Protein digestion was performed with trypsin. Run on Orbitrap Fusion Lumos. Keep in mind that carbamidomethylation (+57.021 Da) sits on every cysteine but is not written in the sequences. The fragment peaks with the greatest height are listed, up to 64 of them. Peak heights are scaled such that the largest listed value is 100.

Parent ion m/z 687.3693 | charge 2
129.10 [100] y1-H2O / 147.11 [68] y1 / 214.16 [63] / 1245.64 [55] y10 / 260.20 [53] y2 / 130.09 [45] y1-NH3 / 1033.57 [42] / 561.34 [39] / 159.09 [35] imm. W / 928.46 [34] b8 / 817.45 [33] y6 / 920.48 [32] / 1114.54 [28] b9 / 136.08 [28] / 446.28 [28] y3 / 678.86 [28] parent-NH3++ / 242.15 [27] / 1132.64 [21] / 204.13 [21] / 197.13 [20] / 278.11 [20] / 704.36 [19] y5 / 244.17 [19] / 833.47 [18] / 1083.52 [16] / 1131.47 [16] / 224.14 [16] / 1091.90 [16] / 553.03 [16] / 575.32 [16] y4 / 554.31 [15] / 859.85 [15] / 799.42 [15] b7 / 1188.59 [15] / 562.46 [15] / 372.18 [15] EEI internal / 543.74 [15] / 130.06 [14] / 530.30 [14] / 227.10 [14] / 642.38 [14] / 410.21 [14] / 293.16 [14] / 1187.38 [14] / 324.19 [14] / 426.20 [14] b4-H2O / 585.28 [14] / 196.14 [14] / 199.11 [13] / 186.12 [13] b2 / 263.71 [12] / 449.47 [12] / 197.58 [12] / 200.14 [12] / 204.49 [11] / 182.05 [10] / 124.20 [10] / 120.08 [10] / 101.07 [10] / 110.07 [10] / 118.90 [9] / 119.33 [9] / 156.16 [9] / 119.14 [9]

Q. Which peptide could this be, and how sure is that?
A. KGEEILEEWLK 99%

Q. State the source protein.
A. GTP pyrophosphokinase (CTM50_06790, A0A2D3NBN9), residues 510 to 520 (shared; other genes: 12).